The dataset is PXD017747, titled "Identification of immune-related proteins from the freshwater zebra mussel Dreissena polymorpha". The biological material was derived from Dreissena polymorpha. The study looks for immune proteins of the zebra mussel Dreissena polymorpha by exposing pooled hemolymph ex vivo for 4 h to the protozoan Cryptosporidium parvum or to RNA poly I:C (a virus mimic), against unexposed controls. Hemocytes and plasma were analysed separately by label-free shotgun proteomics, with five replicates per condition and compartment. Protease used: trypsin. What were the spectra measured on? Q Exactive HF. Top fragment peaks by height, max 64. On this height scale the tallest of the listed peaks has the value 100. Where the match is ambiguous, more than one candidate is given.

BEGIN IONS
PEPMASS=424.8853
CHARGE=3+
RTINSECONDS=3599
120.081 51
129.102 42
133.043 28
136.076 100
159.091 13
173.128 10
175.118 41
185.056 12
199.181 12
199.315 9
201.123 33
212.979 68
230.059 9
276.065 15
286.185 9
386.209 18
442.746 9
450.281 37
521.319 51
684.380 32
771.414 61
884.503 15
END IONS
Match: C[Carbamidomethyl]DILSYAFKR (confidence 99%)
Elemental formula: C57H89N15O16S
Monoisotopic mass: 1271.6332 Da
Precursor mass error: +0.6 ppm
Intensity explained: 75%
Taxon: Dreissena polymorpha
Order not fixed by the main ion series: C1-D2, F8-K9
Assigned peaks: 120.081: immonium F, 133.043: a1, 136.076: immonium Y, 173.128: int LS-CO, 175.118: y1, 201.123: int LS, 276.065: b2, 286.185: y2-NH3, 386.209: y6²⁺, 442.746: y7²⁺, 450.281: y3, 521.319: y4, 684.380: y5, 771.414: y6, 884.503: y7